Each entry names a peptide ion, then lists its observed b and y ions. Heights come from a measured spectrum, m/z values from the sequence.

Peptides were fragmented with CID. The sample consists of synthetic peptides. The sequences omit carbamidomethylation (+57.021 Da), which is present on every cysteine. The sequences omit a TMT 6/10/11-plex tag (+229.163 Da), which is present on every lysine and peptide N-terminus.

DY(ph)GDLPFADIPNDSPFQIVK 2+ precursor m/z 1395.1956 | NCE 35
475.344 5 y2
588.227 8 b2
645.248 3 b3
687.385 2 y10^2
716.487 5 y4
760.275 77 b4
836.959 1 y13^2
863.555 5 y5
873.359 48 b5
959.020 2 y15^2
960.608 22 y6
970.412 4 b6
1015.562 2 y16^2
1047.640 91 y7
1101.586 4 y18^2
1117.480 17 b7
1162.667 10 y8
1188.518 19 b8
1223.101 3 y19^2
1276.710 6 y9
1303.545 100 b9
1373.763 83 y10
1416.629 47 b10
1486.847 55 y11
1513.681 3 b11
1601.874 12 y12
1627.724 5 b12
1672.911 6 y13
1742.751 38 b13
1819.979 2 y14
1829.783 4 b14
1917.032 18 y15

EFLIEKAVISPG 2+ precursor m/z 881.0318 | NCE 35
359.213 9 b1
506.281 3 b2
609.879 8 b6^2
619.365 4 b3
645.397 28 b7^2
694.931 74 b8^2
732.449 5 b4
751.473 95 b9^2
794.989 100 b10^2
843.516 3 b11^2
861.492 5 b5
900.572 3 y7
1029.614 3 y8
1142.698 3 y9
1218.750 1 b6
1289.787 1 b7
1388.855 2 b8
1402.851 1 y11
1501.939 2 b9

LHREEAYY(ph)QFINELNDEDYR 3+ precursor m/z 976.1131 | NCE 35
318.711 4 b3^2
338.182 44 y2
343.254 7 b1
349.143 1 y5^2
383.232 3 b4^2
447.753 16 b5^2
453.209 6 y3
480.313 5 b2
483.272 7 b6^2
527.228 3 y8^2
564.804 19 b7^2
582.252 15 y4
584.249 3 y9^2
636.414 6 b3
686.318 25 b8^2
697.279 8 y5
714.326 6 y11^2
750.348 62 b9^2
765.457 10 b4
778.355 6 y12^2
811.322 39 y6
823.882 41 b10^2
880.424 57 b11^2
894.500 17 b5
924.406 38 y7
937.445 94 b12^2
965.537 11 b6
981.401 1 y14^2
1001.967 42 b13^2
1016.920 12 y15^2
1053.448 13 y8
1058.509 9 b14^2
1081.441 4 y16^2
1115.530 15 b15^2
1128.600 7 b7
1145.962 5 y17^2
1167.491 49 y9
1173.044 35 b16^2
1224.013 8 y18^2
1237.565 22 b17^2
1280.575 19 y10
1292.542 6 y19^2
1295.078 100 b18^2
1371.630 4 b8
1376.610 11 b19^2
1427.644 12 y11
1499.688 3 b9
1555.702 5 y12
1646.757 1 b10
1759.841 4 b11
1798.732 2 y13
1961.795 3 y14

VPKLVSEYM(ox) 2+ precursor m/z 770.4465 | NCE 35
329.239 54 b1
448.820 10 b4^2
498.355 31 b5^2
541.871 12 b6^2
545.191 3 y4
606.392 100 b7^2
644.260 1 y5
687.924 78 b8^2
783.549 3 b3
896.633 5 b4
995.702 13 b5
1082.734 5 b6
1114.602 2 y7
1211.776 71 b7
1374.840 3 b8

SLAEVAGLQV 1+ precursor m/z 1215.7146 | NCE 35
430.286 8 b2
501.323 14 b3
630.366 60 b4
729.434 61 b5
800.472 62 b6
857.493 80 b7
970.577 100 b8
1098.636 87 b9

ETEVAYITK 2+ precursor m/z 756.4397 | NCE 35
359.213 25 b1
376.276 29 y1
377.239 3 y4^2
460.260 15 b2
477.323 72 y2
589.303 100 b3
590.407 53 y3
688.371 82 b4
759.409 27 b5
824.508 85 y5
922.472 73 b6
923.576 57 y6
1035.556 46 b7
1052.619 19 y7
1136.604 17 b8
1153.667 41 y8

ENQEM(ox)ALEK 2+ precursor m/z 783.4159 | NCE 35
359.213 39 b1
376.276 100 y1
473.256 27 b2
505.318 46 y2
601.314 32 b3
604.313 3 y8^2
618.402 39 y3
689.440 42 y4
730.357 86 b4
836.475 24 y5
877.392 14 b5
948.429 17 b6
965.518 13 y6
1061.513 23 b7
1093.576 8 y7
1190.556 39 b8
1207.619 18 y8

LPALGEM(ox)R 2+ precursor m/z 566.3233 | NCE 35
322.154 22 y2
343.254 67 b1
624.428 11 b4
789.392 100 y7
810.492 89 b6

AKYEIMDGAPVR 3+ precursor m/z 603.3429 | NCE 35
175.119 1 y1
301.207 2 b1
329.736 5 b2^2
371.240 2 y3
411.268 4 b3^2
442.277 1 y4
475.789 38 b4^2
499.299 52 y5
532.331 18 b5^2
575.782 2 y10^2
614.326 2 y6
655.365 100 b7^2
683.876 17 b8^2
719.394 38 b9^2
745.366 6 y7
754.411 4 y11^2
767.921 6 b10^2
817.455 14 b11^2
858.450 6 y8
987.493 1 y9

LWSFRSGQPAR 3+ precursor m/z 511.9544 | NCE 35
175.119 17 y1
246.156 1 y2
343.209 27 y3
386.215 2 y7^2
459.749 4 y8^2
460.271 26 b5^2
471.267 4 y4
503.265 5 y9^2
528.289 12 y5
529.334 11 b2
532.298 6 b7^2
596.305 100 y10^2
615.321 33 y6
616.366 26 b3
644.854 20 b9^2
680.372 86 b10^2
763.434 7 b4
1191.602 1 y10

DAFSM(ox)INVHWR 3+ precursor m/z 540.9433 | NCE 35
175.119 7 y1
249.632 15 y3^2
299.166 10 y4^2
345.197 5 b1
356.188 18 y5^2
361.198 60 y2
412.730 21 y6^2
416.234 15 b2
486.248 12 y7^2
498.257 95 y3
529.764 22 y8^2
563.303 55 b3
597.326 49 y4
603.298 2 y9^2
630.816 46 b9^2
638.816 5 y10^2
650.335 30 b4
711.369 100 y5
723.856 17 b10^2
797.370 65 b5
824.453 31 y6
910.454 12 b6
971.488 1 y7
1024.497 8 b7
1123.566 10 b8

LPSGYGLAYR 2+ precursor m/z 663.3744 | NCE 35
343.254 29 b1
492.251 1 y9^2
527.339 1 b3
579.325 2 y5
584.361 2 b4
742.388 1 y6
747.424 2 b5
799.410 3 y7
804.445 7 b6
886.442 3 y8
917.529 7 b7
983.495 100 y9
988.567 10 b8
1151.630 5 b9